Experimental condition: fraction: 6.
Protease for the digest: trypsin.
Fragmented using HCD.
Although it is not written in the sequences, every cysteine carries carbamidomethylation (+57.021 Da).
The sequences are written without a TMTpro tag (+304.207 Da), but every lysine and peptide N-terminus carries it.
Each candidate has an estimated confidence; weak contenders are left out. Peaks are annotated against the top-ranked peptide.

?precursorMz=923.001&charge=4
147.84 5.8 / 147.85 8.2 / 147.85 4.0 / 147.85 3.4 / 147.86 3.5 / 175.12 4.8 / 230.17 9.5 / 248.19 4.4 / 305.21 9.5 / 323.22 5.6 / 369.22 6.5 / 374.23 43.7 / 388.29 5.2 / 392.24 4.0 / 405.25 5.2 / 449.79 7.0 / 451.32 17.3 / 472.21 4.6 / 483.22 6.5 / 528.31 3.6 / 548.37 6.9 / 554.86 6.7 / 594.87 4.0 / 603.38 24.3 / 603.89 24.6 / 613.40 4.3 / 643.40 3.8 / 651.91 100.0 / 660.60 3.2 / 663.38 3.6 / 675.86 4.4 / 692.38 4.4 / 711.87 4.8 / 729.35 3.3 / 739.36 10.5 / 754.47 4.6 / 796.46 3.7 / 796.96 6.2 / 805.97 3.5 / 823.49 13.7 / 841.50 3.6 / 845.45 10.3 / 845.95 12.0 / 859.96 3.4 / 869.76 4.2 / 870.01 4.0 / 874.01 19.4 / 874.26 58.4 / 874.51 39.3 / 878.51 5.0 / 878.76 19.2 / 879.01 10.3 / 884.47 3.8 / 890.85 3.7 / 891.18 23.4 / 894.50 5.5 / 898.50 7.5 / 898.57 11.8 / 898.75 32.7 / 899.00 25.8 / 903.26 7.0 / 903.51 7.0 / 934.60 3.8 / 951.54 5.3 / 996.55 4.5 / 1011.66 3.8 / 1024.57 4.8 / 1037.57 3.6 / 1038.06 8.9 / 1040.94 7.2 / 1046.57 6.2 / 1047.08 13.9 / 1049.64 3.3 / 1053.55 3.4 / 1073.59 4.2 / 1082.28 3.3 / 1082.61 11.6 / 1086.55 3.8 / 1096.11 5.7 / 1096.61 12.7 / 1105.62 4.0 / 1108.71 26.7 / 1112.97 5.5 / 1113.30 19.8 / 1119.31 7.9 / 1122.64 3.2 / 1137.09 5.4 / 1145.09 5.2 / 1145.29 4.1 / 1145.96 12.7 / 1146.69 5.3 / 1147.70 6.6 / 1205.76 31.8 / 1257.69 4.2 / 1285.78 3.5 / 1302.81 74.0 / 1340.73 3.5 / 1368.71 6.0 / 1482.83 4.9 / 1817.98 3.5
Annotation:
y1	175.12
cleaved tag	305.21
y3	369.22
int(PPPL)	405.25
y5^2+	449.79
b1	472.21
b3-H3PO4	528.31
y7^2+	554.86
y8-NH3^2+	594.87
y8^2+	603.38
y8^2+ iso1	603.89
y9-NH3^2+	643.40
y9^2+	651.91
b10-H3PO4^2+	711.87
b4	739.36
b5-H3PO4	754.47
b13-H3PO4^2+	845.45
b13-H3PO4^2+ iso1	845.95
y22^3+	890.85
parent-H3PO4^4+	898.50
y5	898.57
int(PPPLPK)	934.60
y6	1011.66
y7	1108.71
b19-H3PO4^2+	1145.09
y8	1205.76
y9-NH3	1285.78
y9	1302.81
Candidates:
* S[Phospho]PGLLS[Phospho]PTFRPGIPSSQTVPPPLPKPPR [likely]
* S[Phospho]PGLLSPT[Phospho]FRPGIPSSQTVPPPLPKPPR [long shot]
Too few site-determining ions to place the modification firmly.
Neutral mass: 3687.975 Da